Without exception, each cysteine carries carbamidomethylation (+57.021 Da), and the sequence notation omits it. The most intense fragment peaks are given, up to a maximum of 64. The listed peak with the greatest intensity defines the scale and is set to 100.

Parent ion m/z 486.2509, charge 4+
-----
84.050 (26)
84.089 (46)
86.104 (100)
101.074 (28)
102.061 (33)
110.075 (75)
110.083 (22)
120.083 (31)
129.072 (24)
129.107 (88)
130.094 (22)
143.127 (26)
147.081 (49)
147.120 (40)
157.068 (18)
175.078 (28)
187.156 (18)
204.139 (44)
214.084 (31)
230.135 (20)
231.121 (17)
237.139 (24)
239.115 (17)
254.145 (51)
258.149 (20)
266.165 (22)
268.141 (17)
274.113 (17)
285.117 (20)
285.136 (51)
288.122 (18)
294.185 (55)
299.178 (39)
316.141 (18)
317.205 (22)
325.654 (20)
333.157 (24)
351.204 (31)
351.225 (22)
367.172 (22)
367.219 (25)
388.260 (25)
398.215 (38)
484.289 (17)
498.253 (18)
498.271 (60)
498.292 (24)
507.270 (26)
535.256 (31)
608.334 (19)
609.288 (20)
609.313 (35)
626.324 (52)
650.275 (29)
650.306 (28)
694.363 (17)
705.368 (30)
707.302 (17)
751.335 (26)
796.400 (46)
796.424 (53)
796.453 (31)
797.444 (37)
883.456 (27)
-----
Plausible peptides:
#1 KLVVM(ox)EVCGGHTHSLMK	30%
#2 KLVVMEVCGGHTHSLM(ox)K	25%
Same sequence; the site is what is uncertain.
Assigned peaks for the first candidate:
231.121	y4-NH3++
294.185	b5++
797.444	b7-H2O
Further peaks fit a co-eluting peptide: SSGLQFGFK, charge 2, m/z 485.75; its peaks: y3 351.204, y4 498.271, y5 626.324, y8 883.456

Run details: Conditions of this sample: organism: Helicobacter pylori. enzyme=trypsin.